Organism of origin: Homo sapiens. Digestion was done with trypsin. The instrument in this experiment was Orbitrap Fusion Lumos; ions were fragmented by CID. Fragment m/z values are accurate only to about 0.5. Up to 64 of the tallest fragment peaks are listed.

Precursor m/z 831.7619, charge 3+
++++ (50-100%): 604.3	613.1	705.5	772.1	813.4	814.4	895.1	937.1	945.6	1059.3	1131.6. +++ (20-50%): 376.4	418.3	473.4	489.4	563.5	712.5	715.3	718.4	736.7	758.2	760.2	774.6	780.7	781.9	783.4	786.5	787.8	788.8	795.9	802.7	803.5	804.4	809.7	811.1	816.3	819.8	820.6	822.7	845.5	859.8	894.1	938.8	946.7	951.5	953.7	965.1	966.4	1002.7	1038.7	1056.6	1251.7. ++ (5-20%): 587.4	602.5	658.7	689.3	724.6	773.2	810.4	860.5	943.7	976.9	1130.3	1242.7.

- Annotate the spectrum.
  895.1: b15^2, 945.6: b16^2, 772.1: b13^2, 705.5: y6, 604.3: y5, 1131.6: b19^2, 613.1: b10-H2O^2, 804.4: y7, 1056.6: b8, 951.5: y8, 712.5: b5, 845.5: b14^2, 418.3: y3, 1038.7: b18^2, 783.4: b6, 965.1: b17-H2O^2, 736.7: b12^2, 1251.7: y11, 786.5: y7-H2O, 943.7: b7, 1242.7: b10

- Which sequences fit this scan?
  [+229.1629]-GVQVVAC[+57.0215]LSVNDAFVTGEWGR (near certain)

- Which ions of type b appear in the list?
  b5, b6, b7, b8, b10, b12, b13, b14, b15, b16, b18 and b19.

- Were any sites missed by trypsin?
  None.

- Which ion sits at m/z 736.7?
  The ion b12^2 gives the peak at m/z 736.7; it corresponds to the first 12 residues (GVQVVACLSVND), charge 2+.

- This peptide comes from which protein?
  Peroxiredoxin-5, mitochondrial (PRDX5, P30044), residues 119 to 139.